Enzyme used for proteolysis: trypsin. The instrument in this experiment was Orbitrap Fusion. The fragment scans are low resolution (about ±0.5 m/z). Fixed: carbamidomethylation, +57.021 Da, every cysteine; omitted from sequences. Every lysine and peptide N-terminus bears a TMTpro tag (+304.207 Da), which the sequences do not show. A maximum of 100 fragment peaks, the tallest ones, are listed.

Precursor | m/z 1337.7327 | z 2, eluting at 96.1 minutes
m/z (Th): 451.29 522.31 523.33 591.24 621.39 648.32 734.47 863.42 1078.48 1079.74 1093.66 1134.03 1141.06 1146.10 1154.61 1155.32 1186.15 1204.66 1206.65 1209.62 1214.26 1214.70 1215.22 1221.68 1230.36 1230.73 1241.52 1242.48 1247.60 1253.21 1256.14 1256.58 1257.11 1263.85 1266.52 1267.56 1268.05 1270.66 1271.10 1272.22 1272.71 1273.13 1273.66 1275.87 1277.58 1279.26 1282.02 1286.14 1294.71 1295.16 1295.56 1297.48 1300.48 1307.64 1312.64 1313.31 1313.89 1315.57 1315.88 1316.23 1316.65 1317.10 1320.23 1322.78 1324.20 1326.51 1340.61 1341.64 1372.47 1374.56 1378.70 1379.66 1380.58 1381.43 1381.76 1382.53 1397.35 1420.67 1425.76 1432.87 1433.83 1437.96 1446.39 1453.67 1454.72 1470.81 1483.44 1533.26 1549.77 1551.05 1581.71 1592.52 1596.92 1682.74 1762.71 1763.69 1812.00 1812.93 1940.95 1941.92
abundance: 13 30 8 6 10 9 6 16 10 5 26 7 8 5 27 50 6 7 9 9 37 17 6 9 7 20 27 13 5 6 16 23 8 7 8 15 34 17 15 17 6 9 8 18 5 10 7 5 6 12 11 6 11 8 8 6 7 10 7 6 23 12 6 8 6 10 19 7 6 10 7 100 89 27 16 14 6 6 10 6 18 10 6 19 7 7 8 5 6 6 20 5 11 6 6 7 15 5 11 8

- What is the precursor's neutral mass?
  2673.451 Da, i.e. (m/z − 1.00728) × 2.

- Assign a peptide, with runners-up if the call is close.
  TQGGSQTNYVLQTEELVAK (confidence 0.99)

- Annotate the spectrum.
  {"451.29": "y1", "522.31": "y2", "523.33": "y2 iso1", "591.24": "b3", "621.39": "y3", "648.32": "b4", "734.47": "y4", "863.42": "b6 or y5", "1078.48": "b8", "1093.66": "y7", "1204.66": "y8-NH3", "1221.68": "y8", "1241.52": "b9", "1242.48": "b9 iso1", "1312.64": "a10", "1316.65": "y9-H2O", "1340.61": "b10", "1341.64": "b10 iso1", "1433.83": "y10", "1453.67": "b11", "1454.72": "b11 iso1", "1581.71": "b12", "1596.92": "y11", "1682.74": "b13", "1812.00": "y13", "1812.93": "y13 iso1", "1940.95": "b15", "1941.92": "b15 iso1"}

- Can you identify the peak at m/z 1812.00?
  It is y13 at m/z 1812.00: the last 13 residues (TNYVLQTEELVAK), charge 1+.

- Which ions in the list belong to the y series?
  y1, y2, y3, y4, y7, y8, y10, y11 and y13.